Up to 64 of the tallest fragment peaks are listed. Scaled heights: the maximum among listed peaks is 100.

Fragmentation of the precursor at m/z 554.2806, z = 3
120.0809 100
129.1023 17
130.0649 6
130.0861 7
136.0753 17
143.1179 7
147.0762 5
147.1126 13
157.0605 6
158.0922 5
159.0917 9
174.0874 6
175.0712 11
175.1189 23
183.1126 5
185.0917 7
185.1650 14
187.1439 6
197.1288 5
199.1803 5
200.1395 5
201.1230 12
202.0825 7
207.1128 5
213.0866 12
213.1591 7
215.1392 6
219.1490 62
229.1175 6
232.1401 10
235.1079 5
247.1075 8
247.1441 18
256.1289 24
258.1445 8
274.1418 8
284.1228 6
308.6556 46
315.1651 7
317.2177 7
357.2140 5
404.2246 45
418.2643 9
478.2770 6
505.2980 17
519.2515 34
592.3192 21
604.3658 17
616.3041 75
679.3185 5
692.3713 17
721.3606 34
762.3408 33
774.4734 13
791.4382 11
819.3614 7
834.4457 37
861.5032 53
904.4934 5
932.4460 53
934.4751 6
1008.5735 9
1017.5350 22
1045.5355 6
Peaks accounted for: 175.1189 y1 +R | 232.1401 y2 +G | 404.2246 y4 +AT | 519.2515 y5 +D | 616.3041 y6 +P | 308.6556 y6++ | 762.3408 b6 | 932.4460 b8 +IG | 1045.5355 b9 +I | 158.0922 y1-NH3 | 235.1079 a2 | 1017.5350 a9 | 185.0917 PD-CO internal | 201.1230 EV-CO internal | 213.0866 PD internal | 229.1175 EV internal | 284.1228 PDA internal | 120.0809 imm. F
Best match: FDREVDIGIPDATGR
Posterior probability: 99%
Lower-ranked matches: none close
Calculated mass: 1659.8216 Da; Mass error: -1.0 ppm; Explained intensity: 46%; Backbone bonds with an ion: 7 of 14; Protein: Transitional endoplasmic reticulum ATPase (VCP, P55072); Residues: 363-377; Protein's organism: Homo sapiens
Probable co-eluting peptide: SSVLENFVGR/2 at m/z 554.29, with 175.0712 b2 | 274.1418 b3 | 478.2770 y4 | 592.3192 y5 | 721.3606 y6 | 834.4457 y7

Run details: The sample is from Homo sapiens. Conditions of this sample: strain: RT-112; material: cultured cells; genotype: empty vector control; health: urothelial carcinoma; medium: DMEM GlutaMAX with 10% fetal calf serum. The digesting enzyme was trypsin. The mass spectrometer used was Q Exactive, with HCD as the fragmentation method.